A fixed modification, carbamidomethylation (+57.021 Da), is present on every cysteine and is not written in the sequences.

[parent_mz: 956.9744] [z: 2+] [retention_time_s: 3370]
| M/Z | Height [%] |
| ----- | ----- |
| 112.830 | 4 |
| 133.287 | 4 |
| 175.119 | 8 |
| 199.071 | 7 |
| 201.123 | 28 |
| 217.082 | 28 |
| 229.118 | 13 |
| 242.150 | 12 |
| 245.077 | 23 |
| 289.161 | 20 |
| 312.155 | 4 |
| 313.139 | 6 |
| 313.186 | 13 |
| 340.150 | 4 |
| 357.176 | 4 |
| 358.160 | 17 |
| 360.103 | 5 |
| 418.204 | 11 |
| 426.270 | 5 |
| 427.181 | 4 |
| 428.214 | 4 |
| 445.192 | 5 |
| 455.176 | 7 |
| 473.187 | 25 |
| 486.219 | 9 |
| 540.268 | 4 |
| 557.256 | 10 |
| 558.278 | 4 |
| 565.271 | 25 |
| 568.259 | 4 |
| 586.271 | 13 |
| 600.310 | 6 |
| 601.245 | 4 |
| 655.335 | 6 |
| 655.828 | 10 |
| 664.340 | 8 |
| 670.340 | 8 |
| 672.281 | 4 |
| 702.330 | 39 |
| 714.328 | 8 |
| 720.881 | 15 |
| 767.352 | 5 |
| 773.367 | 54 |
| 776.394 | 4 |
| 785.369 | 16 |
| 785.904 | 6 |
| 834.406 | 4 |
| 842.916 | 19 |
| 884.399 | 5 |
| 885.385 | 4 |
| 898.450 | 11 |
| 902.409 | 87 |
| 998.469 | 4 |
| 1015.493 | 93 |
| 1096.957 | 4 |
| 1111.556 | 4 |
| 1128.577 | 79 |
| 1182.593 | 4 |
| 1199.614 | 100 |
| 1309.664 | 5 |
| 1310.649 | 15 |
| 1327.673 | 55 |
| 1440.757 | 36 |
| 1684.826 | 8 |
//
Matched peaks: y1 = 175.119, y2 = 289.161, y3 = 418.204, y4 = 565.271, y5 = 702.330, y6 = 773.367, y7 = 902.409, y8 = 1015.493, y9 = 1128.577, y10 = 1199.614, y10(2+) = 600.310, y11 = 1327.673, y11(2+) = 664.340, y12 = 1440.757, y12(2+) = 720.881, y14 = 1684.826, y14(2+) = 842.916, b2 = 229.118, b4 = 473.187, b5 = 586.271, b6 = 714.328, b7 = 785.369, b8 = 898.450, y7-18 = 884.399, y7-17 = 885.385, y8-17 = 998.469, y9-17 = 1111.556, y10-17 = 1182.593, y11-18 = 1309.664, y11-17 = 1310.649, y11-18(2+) = 655.335, y11-17(2+) = 655.828, y13-18(2+) = 776.394, y14-17(2+) = 834.406, b4-18 = 455.176, b5-18 = 568.259, b7-18 = 767.352, a2 = 201.123, a4 = 445.192, a5 = 558.278, int N[+0.9840]E-28 = 217.082, int LQ = 242.150, int N[+0.9840]E = 245.077, int LQA = 313.186, int LN[+0.9840]E-18 = 340.150, int LN[+0.9840]E = 358.160, int LQAL = 426.270, int N[+0.9840]ELQ = 486.219
Possible identities:
1. DLN[+0.9840]ELQALIEAHFENR | moderate
2. DLEN[+0.9840]LQALIEAHFENR | very low
The peaks leave doubt about the order of one residue pair.
Precursor neutral mass: 1911.934 Da

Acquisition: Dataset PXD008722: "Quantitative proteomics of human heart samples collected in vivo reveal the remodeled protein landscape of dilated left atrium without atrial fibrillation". The sample derives from Homo sapiens. Conditions of this sample: material: right atrium biopsy; clinical group: mitral valve regurgitation; fraction: 3. For digestion, trypsin was used. How were the spectra acquired? On Q Exactive, using HCD.